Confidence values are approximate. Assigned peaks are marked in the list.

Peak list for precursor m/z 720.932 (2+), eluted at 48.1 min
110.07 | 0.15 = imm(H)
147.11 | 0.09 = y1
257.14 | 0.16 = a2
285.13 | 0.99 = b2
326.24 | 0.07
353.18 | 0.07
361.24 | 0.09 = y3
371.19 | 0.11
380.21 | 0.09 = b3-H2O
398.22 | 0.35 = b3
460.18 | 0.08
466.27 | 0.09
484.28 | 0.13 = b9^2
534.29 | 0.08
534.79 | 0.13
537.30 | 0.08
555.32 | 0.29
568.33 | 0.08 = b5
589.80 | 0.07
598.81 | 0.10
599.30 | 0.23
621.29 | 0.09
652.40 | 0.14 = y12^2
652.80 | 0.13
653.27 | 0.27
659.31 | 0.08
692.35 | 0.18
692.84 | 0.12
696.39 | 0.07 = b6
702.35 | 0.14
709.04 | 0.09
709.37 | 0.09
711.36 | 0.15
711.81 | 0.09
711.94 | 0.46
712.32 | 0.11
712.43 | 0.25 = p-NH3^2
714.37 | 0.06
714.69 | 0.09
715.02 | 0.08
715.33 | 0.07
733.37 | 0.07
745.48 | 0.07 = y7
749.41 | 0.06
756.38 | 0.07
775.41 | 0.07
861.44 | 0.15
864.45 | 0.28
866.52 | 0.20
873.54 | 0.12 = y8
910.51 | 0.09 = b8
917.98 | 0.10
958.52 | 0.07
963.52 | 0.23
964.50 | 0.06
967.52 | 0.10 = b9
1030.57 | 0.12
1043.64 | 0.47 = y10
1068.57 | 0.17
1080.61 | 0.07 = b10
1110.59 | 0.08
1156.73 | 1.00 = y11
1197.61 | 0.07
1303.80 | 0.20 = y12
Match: HFIGLQTLGLTLK, probability 99%
Chemical formula: C68H113N17O17
Matched intensity: 46%
Bond coverage: 9 of 12
Measured neutral mass: 1439.849 Da
Order taken from the database: G4-L5, T7-L8, T11-L12

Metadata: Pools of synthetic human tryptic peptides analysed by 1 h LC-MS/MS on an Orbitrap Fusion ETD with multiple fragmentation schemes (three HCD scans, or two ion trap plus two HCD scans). Dissociation method: HCD. The sample consists of synthetic peptides.